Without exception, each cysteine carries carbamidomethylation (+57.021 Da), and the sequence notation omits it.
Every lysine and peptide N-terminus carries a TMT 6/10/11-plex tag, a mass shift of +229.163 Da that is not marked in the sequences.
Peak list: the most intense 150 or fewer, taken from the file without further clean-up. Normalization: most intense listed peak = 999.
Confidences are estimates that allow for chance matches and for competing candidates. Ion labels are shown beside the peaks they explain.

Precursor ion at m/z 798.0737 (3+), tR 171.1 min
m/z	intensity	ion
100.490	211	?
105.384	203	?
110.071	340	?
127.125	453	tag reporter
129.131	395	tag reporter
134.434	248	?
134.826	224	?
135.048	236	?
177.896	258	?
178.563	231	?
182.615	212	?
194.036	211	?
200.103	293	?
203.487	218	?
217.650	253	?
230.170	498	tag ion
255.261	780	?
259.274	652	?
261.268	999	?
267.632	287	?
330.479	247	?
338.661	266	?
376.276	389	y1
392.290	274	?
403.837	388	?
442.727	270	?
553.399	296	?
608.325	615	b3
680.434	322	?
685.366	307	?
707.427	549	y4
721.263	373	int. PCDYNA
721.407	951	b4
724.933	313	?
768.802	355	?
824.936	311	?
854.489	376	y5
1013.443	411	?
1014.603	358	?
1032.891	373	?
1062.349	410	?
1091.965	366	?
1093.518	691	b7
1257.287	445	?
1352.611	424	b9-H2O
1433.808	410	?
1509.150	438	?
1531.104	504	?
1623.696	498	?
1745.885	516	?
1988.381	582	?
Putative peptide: SQYLPCDYNAPFPSFK
Estimated confidence: 90%
Could also be: none close
Modified residues: only the fixed ones
Molecular formula: C106[13C]8H164N22[15N]2O30S
Calculated mass: 2391.1975 Da
Precursor mass error: +0.7 ppm
Intensity explained: 28%
Backbone bonds with an ion: 6 of 15
Protein's organism: Mytilus galloprovincialis
Measured neutral mass: 2391.199 Da
Residues whose order the peaks leave open: S1-Y3, P5-D7, Y8-P11, P13-F15

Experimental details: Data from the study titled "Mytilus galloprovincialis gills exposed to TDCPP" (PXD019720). Species: Mytilus galloprovincialis. Experimental condition: run type: fraction series; material: gills; mixed conditions: control, solvent control (acetone) and TDCPP 10 µg/L at 7 and 28 days; extract: high pH reversed-phase peptide fraction; fraction: fraction 6. Enzymatic digestion was performed using trypsin. Run on LTQ Orbitrap Elite.